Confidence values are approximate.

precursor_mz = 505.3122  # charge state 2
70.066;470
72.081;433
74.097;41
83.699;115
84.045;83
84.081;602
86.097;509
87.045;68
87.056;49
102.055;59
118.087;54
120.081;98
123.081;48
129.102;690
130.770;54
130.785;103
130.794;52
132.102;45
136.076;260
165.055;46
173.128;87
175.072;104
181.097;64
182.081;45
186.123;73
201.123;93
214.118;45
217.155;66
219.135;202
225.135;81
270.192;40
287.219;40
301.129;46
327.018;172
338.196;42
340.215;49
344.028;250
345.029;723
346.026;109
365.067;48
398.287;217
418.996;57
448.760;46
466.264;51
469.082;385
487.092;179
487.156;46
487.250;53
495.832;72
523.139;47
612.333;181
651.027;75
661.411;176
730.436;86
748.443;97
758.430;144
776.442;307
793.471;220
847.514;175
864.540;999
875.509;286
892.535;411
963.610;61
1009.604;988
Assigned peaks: 864.540 a8, 84.081 Imm-K-NH3, 86.097 Imm-L/I, 70.066 Imm-P, 72.081 Imm-V, 892.535 b8, 776.442 b7-NH3, 875.509 b8-NH3, 793.471 b7, 398.287 b3, 612.333 y6, 661.411 b6-H2O, 217.155 y2, 118.087 y1, 87.056 Imm-N, 340.215 b6++, 270.192 b2
Sequence: RLKPPSNVV (99%)
Calculated mass: 1008.6080 Da | Precursor mass error: +1.8 ppm | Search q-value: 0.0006 | Measured neutral mass: 1008.610 Da | Order not fixed by the main ion series: R1-L2, P4-S6

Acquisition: Biological source: Homo sapiens. Conditions of this sample: material: leukemic blasts; clinical group: acute myeloid leukemia; extract: MHC class I peptides. The spectra come from peptides that were not subjected to protease digestion. MS/MS acquired on Q Exactive HF.